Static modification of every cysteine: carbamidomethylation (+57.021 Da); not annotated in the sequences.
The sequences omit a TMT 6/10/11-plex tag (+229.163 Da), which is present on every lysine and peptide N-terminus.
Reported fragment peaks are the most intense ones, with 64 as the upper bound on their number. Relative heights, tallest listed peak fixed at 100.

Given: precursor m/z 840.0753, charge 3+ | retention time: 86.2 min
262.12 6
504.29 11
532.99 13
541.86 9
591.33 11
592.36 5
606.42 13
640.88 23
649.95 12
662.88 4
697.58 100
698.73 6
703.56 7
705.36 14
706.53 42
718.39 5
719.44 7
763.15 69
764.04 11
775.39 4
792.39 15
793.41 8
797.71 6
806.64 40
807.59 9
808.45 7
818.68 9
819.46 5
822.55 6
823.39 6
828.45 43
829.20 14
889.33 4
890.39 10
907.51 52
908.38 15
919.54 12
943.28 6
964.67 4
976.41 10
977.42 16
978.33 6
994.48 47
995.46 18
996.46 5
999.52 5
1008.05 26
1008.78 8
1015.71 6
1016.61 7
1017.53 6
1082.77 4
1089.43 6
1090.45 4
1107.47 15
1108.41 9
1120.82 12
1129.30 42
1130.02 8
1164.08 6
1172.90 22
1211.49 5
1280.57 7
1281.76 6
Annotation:
262.12 y2 +SR
504.29 y4 +NQ
591.33 y5 +S
705.36 y6 +N
792.39 y7 +S
994.48 y9 +SD
1107.47 y10 +L
1008.78 y18^2
703.56 b5
919.54 b7 +DT
541.86 b8^2 +Y
1211.49 b9 +E
606.42 b9^2
649.95 b10^2 +S
706.53 b11^2 +L
763.15 b12^2 +L
806.64 b13^2 +S
964.67 b16^2 +DSN
1008.05 b17^2 +S
1129.30 b19^2 +NQ
1172.90 b20^2 +S
775.39 y7-NH3
889.33 y8-H2O
890.39 y8-NH3
976.41 y9-H2O
977.42 y9-NH3
1280.57 b10-H2O
640.88 b10-H2O^2
697.58 b11-H2O^2
907.51 y8 or b15^2
592.36 y5 iso1
793.41 y7 iso1
978.33 y9-NH3 iso1
995.46 y9 iso1
1108.41 y10 iso1
1281.76 b10-H2O iso1
Interpretation: TTATVDTYESLLSDSNSNQSR (prob. 99%)
Modified residues: only the fixed ones
Chemical formula: C100[13C]4H169N28[15N]O43
Cleavages seen: 15 of 20
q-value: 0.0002
From protein: DENN domain-containing protein 4C (DENND4C, Q5VZ89)
Location: 1149-1169
Species: Homo sapiens
Observed mass: 2517.204 Da

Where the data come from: The material is from Homo sapiens. Sample details: fraction: 17. Cleavage enzyme: trypsin. MS instrument: Orbitrap Fusion Lumos | fragmentation: CID. Fragment masses are of low resolution, good to about 0.5 m/z.